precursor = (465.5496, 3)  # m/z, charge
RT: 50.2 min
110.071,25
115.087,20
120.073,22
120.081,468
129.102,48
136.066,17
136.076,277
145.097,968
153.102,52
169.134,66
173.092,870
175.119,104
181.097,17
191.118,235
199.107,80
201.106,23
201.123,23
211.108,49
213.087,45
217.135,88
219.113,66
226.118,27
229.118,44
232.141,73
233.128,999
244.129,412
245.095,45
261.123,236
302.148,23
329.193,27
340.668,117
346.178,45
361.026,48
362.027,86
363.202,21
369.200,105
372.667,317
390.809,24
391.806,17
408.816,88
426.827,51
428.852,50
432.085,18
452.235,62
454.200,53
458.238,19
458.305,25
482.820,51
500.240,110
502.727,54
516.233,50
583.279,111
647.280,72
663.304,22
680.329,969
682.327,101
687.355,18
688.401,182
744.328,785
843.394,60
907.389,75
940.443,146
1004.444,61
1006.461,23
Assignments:
mz,ion
175.119,y1
232.141,y2
369.200,y3
500.240,y4
647.280,y5
744.328,y6
372.667,y6++
907.389,y7
454.200,y7++
1004.444,y8
502.727,y8++
173.092,b2
244.129,b3
583.279,y5-CH4SO
680.329,y6-CH4SO
340.668,y6-CH4SO++
843.394,y7-CH4SO
940.443,y8-CH4SO
226.118,b3-H2O
145.097,a2
191.118,internal AF-CO
219.113,internal AF
233.128,internal PY-CO
245.095,internal PM(ox)
261.123,internal PY
110.071,immonium H
120.081,immonium F
136.076,immonium Y
Candidate: TAAFPYPM(ox)MHGR, probability 50%; else TAAFPYPMM(ox)HGR, probability 45%
Protein's organism: Homo sapiens; Observed mass: 1393.627 Da

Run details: Origin (species): Homo sapiens. The peptide ions were fragmented by HCD.